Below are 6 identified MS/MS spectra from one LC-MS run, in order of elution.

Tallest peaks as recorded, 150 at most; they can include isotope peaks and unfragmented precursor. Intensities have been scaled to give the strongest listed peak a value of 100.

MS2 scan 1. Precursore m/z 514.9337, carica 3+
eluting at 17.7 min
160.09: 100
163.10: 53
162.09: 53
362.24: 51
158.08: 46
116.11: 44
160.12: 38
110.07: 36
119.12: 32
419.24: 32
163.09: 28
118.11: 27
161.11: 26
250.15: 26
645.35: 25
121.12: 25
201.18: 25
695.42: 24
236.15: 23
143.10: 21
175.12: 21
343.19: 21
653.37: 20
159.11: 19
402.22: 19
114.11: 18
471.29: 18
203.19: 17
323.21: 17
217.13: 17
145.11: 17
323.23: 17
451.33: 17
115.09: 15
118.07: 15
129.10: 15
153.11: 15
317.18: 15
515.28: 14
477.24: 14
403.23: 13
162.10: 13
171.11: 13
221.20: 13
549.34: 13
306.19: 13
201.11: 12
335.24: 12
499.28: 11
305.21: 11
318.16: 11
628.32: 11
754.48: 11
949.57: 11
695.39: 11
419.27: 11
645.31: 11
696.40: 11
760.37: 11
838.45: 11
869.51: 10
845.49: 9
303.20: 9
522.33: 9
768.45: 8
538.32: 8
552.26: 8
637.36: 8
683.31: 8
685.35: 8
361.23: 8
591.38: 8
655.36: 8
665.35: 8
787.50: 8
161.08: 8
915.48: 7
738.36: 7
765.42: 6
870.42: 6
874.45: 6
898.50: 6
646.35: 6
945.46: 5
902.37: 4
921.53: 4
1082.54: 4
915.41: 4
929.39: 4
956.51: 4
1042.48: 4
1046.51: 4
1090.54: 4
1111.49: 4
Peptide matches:
#1 (itraq8)-GHEGVNPEPFR | good, 90%
Residues whose order the peaks leave open: V5-E8, P9-F10
Assigned peaks:
110.07  Imm-H
114.11  tag reporter
116.11  tag reporter
118.11  tag reporter
119.12  tag reporter
121.12  tag reporter
175.12  y1
250.15  b2 2+
343.19  b4 2+
362.24  b1
402.22  y3-NH3
419.24  y3
471.29  a2
628.32  b3
685.35  b4
915.48  y8

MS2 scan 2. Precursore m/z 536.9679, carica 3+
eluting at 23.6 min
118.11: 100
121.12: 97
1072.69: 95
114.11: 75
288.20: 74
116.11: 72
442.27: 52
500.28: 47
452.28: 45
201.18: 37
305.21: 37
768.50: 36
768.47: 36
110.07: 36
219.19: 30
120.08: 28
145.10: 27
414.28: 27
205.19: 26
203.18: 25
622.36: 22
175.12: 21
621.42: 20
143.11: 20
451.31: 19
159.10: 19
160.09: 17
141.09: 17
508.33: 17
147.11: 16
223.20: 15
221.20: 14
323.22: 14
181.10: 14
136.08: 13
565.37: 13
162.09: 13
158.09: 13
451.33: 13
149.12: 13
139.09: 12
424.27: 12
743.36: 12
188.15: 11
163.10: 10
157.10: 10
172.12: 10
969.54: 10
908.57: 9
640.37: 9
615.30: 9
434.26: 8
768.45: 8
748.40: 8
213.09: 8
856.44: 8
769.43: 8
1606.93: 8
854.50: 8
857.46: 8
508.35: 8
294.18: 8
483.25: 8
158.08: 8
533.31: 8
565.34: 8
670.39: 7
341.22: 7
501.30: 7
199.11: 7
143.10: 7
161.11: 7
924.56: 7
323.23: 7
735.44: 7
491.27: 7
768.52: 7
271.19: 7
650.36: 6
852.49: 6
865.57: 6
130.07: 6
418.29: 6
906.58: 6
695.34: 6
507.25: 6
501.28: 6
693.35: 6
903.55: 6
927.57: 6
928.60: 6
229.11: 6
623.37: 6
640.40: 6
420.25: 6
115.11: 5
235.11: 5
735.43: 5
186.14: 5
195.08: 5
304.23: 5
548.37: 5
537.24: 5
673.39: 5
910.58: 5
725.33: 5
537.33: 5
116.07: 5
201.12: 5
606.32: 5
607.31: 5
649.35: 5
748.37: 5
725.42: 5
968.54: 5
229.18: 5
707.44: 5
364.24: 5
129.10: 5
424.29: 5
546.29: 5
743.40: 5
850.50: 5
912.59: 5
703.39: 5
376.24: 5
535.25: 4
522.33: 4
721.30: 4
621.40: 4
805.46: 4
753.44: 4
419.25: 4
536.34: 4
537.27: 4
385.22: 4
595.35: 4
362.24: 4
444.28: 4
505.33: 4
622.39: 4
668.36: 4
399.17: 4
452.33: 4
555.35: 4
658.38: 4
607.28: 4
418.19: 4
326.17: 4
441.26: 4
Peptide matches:
#1 (itraq8)-HPTLLQDPDLR | firm, 99%
Residues whose order the peaks leave open: P2-T3, P8-D9
Assigned peaks:
110.07  Imm-H
114.11  tag reporter
115.11  tag reporter
116.11  tag reporter
118.11  tag reporter
121.12  tag reporter
158.09  y1-NH3
175.12  y1
288.20  y2
305.21  intact tag
326.17  int(PDL)
385.22  y3-H2O
414.28  a1
442.27  b1
483.25  y4-NH3
500.28  y4
615.30  y5
622.36  b3-H2O
640.37  b3
668.36  int(PTLLQD)
735.44  b4-H2O
743.36  y6
753.44  b4
856.44  y7
969.54  y8

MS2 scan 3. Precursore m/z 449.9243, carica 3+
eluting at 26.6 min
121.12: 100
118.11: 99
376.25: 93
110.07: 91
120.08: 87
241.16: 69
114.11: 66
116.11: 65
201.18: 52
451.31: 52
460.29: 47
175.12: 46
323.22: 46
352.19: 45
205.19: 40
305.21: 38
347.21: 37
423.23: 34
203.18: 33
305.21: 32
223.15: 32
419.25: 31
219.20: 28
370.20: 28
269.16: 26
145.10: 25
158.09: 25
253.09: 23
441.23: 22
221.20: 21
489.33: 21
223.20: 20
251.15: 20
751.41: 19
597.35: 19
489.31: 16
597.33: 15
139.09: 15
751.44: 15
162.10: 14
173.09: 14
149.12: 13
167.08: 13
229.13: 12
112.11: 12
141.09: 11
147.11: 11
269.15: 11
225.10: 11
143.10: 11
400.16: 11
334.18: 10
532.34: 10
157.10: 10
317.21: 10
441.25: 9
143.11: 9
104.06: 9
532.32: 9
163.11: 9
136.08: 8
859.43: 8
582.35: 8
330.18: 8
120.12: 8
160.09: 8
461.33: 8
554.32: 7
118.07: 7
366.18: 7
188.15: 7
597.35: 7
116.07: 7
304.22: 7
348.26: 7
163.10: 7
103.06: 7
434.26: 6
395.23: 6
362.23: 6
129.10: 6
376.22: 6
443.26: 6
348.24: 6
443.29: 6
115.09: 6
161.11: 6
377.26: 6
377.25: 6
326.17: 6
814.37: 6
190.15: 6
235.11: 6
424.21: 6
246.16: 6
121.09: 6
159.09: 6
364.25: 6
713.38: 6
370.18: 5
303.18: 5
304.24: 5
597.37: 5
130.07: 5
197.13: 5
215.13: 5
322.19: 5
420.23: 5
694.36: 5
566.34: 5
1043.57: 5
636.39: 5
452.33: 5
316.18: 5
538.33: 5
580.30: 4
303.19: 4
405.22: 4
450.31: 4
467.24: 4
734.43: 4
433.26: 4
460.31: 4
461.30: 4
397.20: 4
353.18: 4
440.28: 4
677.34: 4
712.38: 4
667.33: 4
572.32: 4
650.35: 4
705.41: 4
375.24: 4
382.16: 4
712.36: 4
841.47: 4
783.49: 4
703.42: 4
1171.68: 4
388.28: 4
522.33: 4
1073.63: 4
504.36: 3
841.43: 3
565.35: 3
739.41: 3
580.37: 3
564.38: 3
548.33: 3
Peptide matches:
#1 (itraq8)-ALFDHLTAR | firm, 99%
Residues whose order the peaks leave open: none
Assigned peaks:
110.07  Imm-H
114.11  tag reporter
116.11  tag reporter
118.11  tag reporter
120.12  tag reporter
121.12  tag reporter
158.09  y1-NH3
175.12  y1
229.13  y2-NH3
246.16  y2
305.21  intact tag
330.18  y3-NH3
347.21  y3
348.26  a1
366.18  int(DHL)
376.25  b1
400.16  int(FDH)
443.26  y4-NH3
460.29  y4
461.33  a2
489.33  b2
597.35  y5
636.39  b3
694.36  y6-H2O
712.38  y6
751.44  b4
841.43  y7-H2O
859.43  y7

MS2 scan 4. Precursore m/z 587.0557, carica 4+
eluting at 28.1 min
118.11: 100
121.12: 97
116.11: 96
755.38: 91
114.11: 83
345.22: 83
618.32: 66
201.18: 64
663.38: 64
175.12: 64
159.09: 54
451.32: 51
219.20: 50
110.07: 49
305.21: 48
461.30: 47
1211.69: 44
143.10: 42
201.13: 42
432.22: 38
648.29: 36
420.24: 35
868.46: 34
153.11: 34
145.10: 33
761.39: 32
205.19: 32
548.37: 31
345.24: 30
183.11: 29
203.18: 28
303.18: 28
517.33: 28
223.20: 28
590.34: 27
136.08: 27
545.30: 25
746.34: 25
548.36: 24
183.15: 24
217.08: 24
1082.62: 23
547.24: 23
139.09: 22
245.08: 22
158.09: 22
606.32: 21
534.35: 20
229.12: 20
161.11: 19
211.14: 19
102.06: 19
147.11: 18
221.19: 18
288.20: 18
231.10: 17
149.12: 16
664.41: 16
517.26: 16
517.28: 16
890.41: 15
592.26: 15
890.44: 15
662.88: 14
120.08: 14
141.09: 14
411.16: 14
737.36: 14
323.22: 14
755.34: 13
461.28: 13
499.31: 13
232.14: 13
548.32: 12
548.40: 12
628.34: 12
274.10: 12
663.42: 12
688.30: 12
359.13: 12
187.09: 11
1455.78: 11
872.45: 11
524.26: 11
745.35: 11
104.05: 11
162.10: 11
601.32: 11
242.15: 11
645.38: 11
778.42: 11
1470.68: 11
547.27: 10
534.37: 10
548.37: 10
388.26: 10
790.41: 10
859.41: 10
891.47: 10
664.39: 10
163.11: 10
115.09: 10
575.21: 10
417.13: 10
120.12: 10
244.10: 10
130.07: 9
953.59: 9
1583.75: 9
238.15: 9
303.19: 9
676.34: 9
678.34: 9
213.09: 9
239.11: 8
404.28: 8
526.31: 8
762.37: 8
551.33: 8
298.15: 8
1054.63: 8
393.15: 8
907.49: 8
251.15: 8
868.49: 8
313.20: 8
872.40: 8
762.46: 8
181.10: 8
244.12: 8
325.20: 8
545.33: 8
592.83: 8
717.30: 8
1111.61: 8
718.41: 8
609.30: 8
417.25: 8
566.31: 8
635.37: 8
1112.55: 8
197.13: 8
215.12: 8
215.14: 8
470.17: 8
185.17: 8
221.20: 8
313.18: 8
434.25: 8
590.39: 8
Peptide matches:
#1 (itraq8)-DK(itraq8)TEELMELTDEQR | firm, 99%
Residues whose order the peaks leave open: K2-T3, E8-L9
Assigned peaks:
104.05  Imm-M
114.11  tag reporter
116.11  tag reporter
118.11  tag reporter
120.12  tag reporter
158.09  y1-NH3
175.12  y1
303.18  y2
305.21  intact tag
420.24  b1
432.22  y3
547.24  y4
648.29  y5
662.88  b6 2+
688.30  y11-NH3 2+
872.40  y7-H2O
890.41  y7
891.47  b10-NH3 2+
953.59  b3
1054.63  a4
1082.62  b4
1211.69  b5
1455.78  b7

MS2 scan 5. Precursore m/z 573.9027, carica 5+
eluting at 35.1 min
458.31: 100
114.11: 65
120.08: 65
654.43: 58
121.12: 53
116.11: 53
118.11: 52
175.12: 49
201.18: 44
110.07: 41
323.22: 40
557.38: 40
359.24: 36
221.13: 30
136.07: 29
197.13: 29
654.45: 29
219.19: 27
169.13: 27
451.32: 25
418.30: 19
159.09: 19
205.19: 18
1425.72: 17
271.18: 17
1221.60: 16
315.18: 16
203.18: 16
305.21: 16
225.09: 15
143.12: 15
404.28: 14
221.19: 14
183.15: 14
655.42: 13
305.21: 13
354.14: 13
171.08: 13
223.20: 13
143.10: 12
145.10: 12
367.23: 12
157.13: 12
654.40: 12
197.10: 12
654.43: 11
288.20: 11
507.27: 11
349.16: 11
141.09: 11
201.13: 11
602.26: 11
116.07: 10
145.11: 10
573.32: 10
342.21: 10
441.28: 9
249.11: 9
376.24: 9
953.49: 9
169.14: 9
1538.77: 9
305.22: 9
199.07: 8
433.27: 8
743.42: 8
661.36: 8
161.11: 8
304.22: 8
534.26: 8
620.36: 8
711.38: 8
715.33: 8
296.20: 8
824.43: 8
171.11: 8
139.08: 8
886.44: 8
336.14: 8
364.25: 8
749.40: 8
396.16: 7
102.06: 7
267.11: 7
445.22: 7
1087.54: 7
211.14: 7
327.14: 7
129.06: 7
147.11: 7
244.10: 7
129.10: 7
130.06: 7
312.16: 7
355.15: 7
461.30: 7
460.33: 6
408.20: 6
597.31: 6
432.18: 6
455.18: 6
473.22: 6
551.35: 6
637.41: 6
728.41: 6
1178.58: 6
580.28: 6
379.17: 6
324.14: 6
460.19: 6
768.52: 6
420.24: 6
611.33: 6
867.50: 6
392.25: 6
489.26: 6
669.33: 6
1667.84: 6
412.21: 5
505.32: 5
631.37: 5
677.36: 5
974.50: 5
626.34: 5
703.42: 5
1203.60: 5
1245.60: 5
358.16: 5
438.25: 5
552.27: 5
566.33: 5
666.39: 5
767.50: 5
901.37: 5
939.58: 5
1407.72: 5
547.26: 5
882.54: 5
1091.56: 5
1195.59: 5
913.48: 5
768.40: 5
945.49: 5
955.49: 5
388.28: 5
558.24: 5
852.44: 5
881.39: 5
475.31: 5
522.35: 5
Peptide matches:
#1 (itraq8)-TFSHELSDFGLESTAGDIPVVAIR | good, 90%
Residues whose order the peaks leave open: T1-D8, F9-L11, E12-G16, D17-I18
Assigned peaks:
110.07  Imm-H
114.11  tag reporter
116.11  tag reporter
118.11  tag reporter
121.12  tag reporter
175.12  y1
271.18  y2-NH3
288.20  y2
296.20  int(PVV)
305.21  intact tag
342.21  y3-NH3
354.14  int(SHE)
359.24  y3
367.23  int(PVVA)
441.28  y4-NH3
458.31  y4
557.38  y5
637.41  y6-NH3
654.43  y6
882.54  y8
1195.59  b20-H2O 2+
1203.60  b8-H2O
1221.60  b8
1538.77  b11

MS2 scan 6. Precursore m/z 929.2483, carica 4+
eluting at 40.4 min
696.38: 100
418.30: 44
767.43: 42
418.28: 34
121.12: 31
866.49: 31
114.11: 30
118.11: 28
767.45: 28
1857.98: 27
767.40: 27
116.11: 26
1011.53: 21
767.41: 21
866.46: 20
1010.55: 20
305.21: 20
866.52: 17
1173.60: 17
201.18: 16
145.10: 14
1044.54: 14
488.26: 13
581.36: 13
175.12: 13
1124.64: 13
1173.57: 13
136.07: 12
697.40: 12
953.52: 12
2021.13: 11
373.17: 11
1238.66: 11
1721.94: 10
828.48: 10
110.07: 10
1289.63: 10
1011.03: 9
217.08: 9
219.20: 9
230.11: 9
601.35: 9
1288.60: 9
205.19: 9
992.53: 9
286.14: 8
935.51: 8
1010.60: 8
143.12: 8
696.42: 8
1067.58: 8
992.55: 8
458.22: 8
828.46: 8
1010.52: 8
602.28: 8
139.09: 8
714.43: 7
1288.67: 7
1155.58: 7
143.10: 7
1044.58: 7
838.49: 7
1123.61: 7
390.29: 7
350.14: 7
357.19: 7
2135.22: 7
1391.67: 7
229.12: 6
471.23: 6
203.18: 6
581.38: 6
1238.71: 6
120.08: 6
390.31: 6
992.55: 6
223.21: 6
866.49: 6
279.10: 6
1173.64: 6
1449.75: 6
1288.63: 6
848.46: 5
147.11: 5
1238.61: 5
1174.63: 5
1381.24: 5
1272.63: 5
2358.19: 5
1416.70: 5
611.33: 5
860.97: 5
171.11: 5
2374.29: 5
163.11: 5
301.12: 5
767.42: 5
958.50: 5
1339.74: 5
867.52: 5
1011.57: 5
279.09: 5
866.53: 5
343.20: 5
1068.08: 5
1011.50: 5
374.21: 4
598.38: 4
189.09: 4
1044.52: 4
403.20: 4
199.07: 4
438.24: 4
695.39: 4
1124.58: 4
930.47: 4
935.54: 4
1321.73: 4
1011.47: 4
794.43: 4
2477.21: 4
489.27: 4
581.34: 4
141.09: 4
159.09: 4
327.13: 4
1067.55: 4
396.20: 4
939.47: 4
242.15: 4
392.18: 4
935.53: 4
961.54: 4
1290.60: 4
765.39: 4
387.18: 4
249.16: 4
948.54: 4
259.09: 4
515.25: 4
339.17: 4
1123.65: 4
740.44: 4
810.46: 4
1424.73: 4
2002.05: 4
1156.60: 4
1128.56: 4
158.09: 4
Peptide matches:
#1 (itraq8)-IYDAVSGIDTQIIYHK(itraq8)DESENLLNQAR | firm, 99%
Residues whose order the peaks leave open: T10-I12, I13-Y14, S19-E20, Q25-A26
Assigned peaks:
110.07  Imm-H
114.11  tag reporter
116.11  tag reporter
118.11  tag reporter
121.12  tag reporter
136.07  Imm-Y
158.09  y1-NH3
175.12  y1
189.09  int(DT-CO)
199.07  int(DT-H2O)
217.08  int(DT)
229.12  int(ID)
230.11  int(TQ)
242.15  int(QI)
286.14  int(DAV)
350.14  int(YDA)
357.19  y3-NH3
374.21  y3
390.31  a1
418.30  b1
458.22  int(IDTQ)
471.23  y4-NH3
488.26  y4
489.27  y4 iso1
581.36  b2
601.35  y5
696.38  b3
697.40  y6-NH3
714.43  y6
767.43  b4
828.46  y7
848.46  int(YHK(itraq8)D)
860.97  y12 2+
866.49  b5
935.51  b6-H2O
953.52  b6
992.53  b7-H2O
1010.55  b7
1044.54  y9
1067.58  y15 2+
1068.08  y15 2+ iso1
1123.61  b8
1155.58  y10-H2O
1173.60  y10
1238.66  b9
1288.60  y11
1381.24  y21 2+
1424.73  y22 2+
1449.75  b11-H2O
1857.98  y13

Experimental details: The sample material stems from Felis catus. Conditions of this sample: time: 7 days post-infection. Enzyme used for proteolysis: trypsin. The instrument in this experiment was TripleTOF 5600.